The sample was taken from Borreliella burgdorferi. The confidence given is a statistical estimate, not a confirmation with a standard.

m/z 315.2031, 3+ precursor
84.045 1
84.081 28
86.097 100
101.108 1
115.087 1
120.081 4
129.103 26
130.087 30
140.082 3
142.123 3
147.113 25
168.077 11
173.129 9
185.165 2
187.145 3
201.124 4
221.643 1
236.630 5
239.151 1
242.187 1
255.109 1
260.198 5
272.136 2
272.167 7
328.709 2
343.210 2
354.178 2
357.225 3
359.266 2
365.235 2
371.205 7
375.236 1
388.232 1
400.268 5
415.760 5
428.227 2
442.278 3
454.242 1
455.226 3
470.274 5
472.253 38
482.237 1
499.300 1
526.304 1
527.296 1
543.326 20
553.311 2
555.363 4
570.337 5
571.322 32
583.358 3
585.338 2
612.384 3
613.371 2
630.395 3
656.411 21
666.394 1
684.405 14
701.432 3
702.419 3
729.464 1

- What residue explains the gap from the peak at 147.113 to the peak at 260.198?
  The spacing comes out at 113.085. That corresponds to leucine or isoleucine (L/I), residue mass 113.084.

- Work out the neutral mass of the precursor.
  Take the m/z, subtract 1.00728, multiply what remains by 3, and you get 942.587 Da.

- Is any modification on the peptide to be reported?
  Yes, it carries acetylation on the N-terminus.

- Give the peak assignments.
  147.113: y1
260.198: y2
187.145: y3^2
472.253: b4
236.630: b4^2
571.322: b5
684.405: b6
129.103: y1-18
130.087: y1-17
454.242: b4-18
455.226: b4-17
553.311: b5-18
666.394: b6-18
242.187: a2
543.326: a5
656.411: a6
84.081: Imm-K-17
86.097: Imm-L/I
101.108: Imm-K

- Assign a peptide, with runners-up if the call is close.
  [Acetyl]-VKAMVILK, strong, 85% / other, very weak, 15%

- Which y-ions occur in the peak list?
  y1, y2 and y3.

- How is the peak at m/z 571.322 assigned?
  At m/z 571.322: b5, corresponding to the first 5 residues (VKAMV), charge 1+.

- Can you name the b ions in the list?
  b4, b5 and b6.